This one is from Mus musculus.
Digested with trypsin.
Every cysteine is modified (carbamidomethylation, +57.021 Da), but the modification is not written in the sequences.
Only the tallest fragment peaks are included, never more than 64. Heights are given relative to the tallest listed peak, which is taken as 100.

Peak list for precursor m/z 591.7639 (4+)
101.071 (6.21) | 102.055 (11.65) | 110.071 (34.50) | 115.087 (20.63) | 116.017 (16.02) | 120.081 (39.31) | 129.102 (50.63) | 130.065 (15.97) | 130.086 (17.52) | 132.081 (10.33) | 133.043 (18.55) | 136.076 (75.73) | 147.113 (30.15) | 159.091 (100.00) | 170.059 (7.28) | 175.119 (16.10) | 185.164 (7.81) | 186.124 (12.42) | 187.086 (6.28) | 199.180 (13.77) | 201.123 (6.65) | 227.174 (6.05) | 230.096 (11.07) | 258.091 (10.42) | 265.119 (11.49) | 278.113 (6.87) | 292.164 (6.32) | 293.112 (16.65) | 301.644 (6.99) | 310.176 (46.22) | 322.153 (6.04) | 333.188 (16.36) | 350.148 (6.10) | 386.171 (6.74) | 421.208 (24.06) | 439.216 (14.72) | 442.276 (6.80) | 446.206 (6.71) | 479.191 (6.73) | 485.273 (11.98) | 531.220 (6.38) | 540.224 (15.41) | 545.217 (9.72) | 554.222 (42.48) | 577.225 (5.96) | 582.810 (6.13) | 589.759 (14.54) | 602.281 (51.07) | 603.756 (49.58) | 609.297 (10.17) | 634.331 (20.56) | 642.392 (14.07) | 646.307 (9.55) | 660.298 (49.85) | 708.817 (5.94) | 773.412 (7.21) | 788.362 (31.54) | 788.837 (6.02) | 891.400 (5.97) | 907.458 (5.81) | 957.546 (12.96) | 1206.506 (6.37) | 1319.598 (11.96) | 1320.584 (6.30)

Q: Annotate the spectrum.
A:
147.113 y1
310.176 y2
439.216 y3
602.281 y4
301.644 y4^2
788.362 y5
186.124 b2
577.225 b5
554.222 b9^2
1206.506 b10
603.756 b10^2
1319.598 b11
660.298 b11^2
708.817 b12^2
788.837 b13^2
129.102 y1-H2O
130.086 y1-NH3
292.164 y2-H2O
421.208 y3-H2O
386.171 y5-NH3^2
545.217 b9-H2O^2
230.096 internal-PC-CO
258.091 internal-PC
265.119 internal-YE-CO
293.112 internal-YE
322.153 internal-WY-CO
350.148 internal-WY
479.191 internal-WYE
531.220 internal-YETH
102.055 imm. E
110.071 imm. H
133.043 imm. C(cam)
136.076 imm. Y
159.091 imm. W

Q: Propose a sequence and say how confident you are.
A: GKM[Oxidation]EDYETHVLPCWYEYK
Probability correct: 99%

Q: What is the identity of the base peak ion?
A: Identity of m/z 159.091: imm. W - the immonium ion of tryptophan.

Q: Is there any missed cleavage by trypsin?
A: 1: after K2.

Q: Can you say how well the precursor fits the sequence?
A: With a calculated m/z of 591.7632, the error comes to +1.1 ppm.